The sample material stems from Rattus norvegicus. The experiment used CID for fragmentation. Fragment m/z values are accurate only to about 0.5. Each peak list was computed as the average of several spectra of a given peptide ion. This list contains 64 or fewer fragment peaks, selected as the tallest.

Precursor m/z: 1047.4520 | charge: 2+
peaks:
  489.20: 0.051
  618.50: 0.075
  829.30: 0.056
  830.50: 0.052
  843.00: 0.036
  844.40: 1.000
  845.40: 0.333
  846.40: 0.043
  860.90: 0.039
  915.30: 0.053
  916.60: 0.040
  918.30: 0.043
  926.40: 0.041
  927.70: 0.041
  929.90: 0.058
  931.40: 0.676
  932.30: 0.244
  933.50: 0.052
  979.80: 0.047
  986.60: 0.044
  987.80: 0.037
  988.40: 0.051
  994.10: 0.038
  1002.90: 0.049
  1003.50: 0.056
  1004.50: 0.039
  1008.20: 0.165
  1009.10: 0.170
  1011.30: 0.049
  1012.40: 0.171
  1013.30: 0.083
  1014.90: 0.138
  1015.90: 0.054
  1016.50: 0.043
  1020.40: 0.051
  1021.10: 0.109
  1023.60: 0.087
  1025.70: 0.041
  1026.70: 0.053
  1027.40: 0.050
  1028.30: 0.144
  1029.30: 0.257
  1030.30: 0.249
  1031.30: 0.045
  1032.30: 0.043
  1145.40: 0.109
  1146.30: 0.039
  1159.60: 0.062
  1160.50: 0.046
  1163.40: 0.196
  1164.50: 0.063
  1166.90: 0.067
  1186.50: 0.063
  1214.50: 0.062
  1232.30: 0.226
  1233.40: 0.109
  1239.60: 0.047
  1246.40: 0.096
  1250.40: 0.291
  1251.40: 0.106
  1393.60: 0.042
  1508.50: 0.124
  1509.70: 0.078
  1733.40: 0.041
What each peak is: y6+ at 844.40 | y7+ at 931.40 | y6+ isotope at 845.40 | b11+ at 1250.40 | y7+ isotope at 932.30 | b11-H2O+ at 1232.30 | b10+ at 1163.40 | y12+ at 1508.50 | b10-H2O+ at 1145.40 | b11-H2O+ isotope at 1233.40 | b11+ isotope at 1251.40 | y10+ at 1246.40 | y12+ isotope at 1509.70 | b10+ isotope at 1164.50 | y9+ at 1159.60 | y3+ at 489.20 | y8-NH3+ at 1027.40 | y9+ isotope at 1160.50 | y11+ at 1393.60 | y15++ at 926.40 | b10-H2O+ isotope at 1146.30
What it could be:
- EIDEVDM(ox)SDLSPEEQWR | secure
Elemental formula: C87H132N22O36S
Calculated mass: 2092.8895 Da
Bonds covered: 8 of 16